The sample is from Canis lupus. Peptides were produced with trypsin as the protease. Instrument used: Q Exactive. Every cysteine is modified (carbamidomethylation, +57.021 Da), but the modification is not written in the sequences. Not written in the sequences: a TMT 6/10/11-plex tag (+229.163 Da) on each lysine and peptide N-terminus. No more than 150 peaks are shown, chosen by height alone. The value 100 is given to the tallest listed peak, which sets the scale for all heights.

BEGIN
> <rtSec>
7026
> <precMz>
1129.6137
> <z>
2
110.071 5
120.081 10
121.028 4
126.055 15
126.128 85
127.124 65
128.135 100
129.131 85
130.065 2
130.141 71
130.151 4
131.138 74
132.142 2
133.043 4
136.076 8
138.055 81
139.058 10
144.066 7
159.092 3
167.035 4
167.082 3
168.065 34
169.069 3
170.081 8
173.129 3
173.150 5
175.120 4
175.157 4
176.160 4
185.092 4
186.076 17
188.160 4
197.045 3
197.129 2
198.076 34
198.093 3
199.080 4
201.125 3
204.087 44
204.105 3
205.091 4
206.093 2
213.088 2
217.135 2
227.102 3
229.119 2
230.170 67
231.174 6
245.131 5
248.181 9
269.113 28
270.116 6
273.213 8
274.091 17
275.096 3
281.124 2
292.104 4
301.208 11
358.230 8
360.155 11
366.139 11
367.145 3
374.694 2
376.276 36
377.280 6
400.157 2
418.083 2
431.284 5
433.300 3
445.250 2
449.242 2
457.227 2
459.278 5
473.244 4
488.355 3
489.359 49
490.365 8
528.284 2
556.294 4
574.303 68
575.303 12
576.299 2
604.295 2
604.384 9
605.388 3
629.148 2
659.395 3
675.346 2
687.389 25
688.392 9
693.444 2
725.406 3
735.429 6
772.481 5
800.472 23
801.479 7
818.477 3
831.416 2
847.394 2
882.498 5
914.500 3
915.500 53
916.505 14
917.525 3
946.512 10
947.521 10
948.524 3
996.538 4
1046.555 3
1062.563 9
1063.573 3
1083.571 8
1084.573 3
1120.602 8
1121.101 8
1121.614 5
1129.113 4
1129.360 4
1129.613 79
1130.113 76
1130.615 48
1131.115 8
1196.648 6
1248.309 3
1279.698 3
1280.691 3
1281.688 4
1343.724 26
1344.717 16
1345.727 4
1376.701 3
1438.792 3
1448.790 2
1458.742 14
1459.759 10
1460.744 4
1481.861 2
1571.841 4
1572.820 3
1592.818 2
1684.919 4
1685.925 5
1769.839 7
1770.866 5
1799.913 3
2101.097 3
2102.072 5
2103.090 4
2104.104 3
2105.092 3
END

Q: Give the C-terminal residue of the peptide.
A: K (lysine).

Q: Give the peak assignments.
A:
y1 +K: 376.276
y2 +L: 489.359
y3 +D: 604.384
y4 +M: 735.429
y5 +F: 882.498
y6 +N: 996.538
y7 +S: 1083.571
y8 +L: 1196.648
y9 +F: 1343.724
y10 +N[Deamidated]: 1458.742
y11 +L: 1571.841
y12 +L: 1684.919
b1 +A: 301.208
b2 +G: 358.230
b3 +T: 459.278
b4 +D: 574.303
b5 +L: 687.389
b6 +L: 800.472
b7 +N[Deamidated]: 915.500
b8 +F: 1062.563
b14: 1769.839
b4-18: 556.294
a1: 273.213
a3: 431.284
a5: 659.395
a6: 772.481
precursor-18^2: 1120.602
precursor^2: 1129.613
internal LS-28: 173.129
internal LS: 201.125
internal DL: 229.119
internal DLLN[Deamidated]: 457.227
immonium F: 120.081
tag ion: 230.170
tag reporter: 126.128
tag reporter: 127.124
tag reporter: 128.135
tag reporter: 129.131
tag reporter: 130.141
tag reporter: 131.138
tag reporter+i: 132.142
tag ion+i: 231.174
y1+i: 377.280
y2+i: 490.365
b4+i: 575.303
y3+i: 605.388
b5+i: 688.392
b6+i: 801.479
b7+i: 916.505
b8+i: 1063.573
y7+i: 1084.573
precursor-18^2+i: 1121.101
precursor^2+i: 1130.113
precursor^2+2i: 1130.615
precursor^2+3i: 1131.115
y9+i: 1344.717
y9+2i: 1345.727
y12+i: 1685.925

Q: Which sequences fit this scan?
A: AGTDLLN[Deamidated]FLSNFMDLK (very strong)

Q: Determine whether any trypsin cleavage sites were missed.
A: Count: 0.

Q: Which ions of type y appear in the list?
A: y1, y2, y3, y4, y5, y6, y7, y8, y9, y10, y11 and y12.

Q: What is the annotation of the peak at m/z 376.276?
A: Ion y1 is the peak at m/z 376.276: the last residue (K), charge 1+.